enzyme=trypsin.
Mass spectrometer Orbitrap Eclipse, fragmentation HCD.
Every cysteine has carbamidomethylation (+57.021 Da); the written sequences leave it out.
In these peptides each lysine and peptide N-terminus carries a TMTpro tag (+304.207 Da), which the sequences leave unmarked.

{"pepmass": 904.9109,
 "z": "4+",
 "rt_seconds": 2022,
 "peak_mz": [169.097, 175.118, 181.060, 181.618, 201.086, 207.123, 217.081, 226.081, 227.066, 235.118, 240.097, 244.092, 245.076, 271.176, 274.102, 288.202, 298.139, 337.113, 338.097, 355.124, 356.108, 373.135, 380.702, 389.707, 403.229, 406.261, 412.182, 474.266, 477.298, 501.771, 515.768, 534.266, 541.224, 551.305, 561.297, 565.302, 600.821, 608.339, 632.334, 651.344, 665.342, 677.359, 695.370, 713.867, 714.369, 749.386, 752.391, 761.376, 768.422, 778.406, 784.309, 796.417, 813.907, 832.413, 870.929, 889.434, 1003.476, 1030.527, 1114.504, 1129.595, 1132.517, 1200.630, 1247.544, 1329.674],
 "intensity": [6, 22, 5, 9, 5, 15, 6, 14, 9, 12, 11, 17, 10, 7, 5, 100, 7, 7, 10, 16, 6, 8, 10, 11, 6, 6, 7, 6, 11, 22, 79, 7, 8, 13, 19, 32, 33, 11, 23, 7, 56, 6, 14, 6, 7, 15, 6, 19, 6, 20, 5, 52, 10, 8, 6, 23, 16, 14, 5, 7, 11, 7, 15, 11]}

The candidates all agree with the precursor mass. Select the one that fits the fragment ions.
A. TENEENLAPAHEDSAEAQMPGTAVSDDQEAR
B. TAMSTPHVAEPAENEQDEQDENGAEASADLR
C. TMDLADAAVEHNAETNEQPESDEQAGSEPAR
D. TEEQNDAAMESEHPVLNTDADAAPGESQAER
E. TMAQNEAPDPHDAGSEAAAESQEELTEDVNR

B, which is TAMSTPHVAEPAENEQDEQDENGAEASADLR. Match counts for b and y ions: 2 for A, 29 for B, 2 for C, 2 for D and 3 for E.

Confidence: 99%
Peak labels: y1 175.118, y2 288.202, y3 403.229, y4 474.266, y5 561.297, y6 632.334, y7 761.376, y8 832.413, y9 889.434, y10 1003.476, y11 1132.517, y12 1247.544, b1 406.261, b2 477.298, b3 608.339, b4 695.370, b5 796.417, b7 1030.527, b7^2 515.768, b8 1129.595, b8^2 565.302, b9 1200.630, b9^2 600.821, b10 1329.674, b10^2 665.342, b11^2 713.867, b12^2 749.386, b13^2 813.907, b14^2 870.929, y2-NH3 271.176, y11-H2O 1114.504, b4-H2O 677.359, b5-H2O 778.406, a5 768.422, internal PA 169.097, internal AE 201.086, internal PH-CO 207.123, internal DE-CO 217.081, internal EN-H2O 226.081, internal DE-H2O 227.066, internal PH 235.118, internal EN 244.092, internal DE 245.076, internal SAD 274.102, internal AEP 298.139, internal ENE-H2O 355.124, internal ENE 373.135, internal PAEN 412.182, internal PHVAE 534.266, internal PAENE 541.224, b11^2 13C 714.369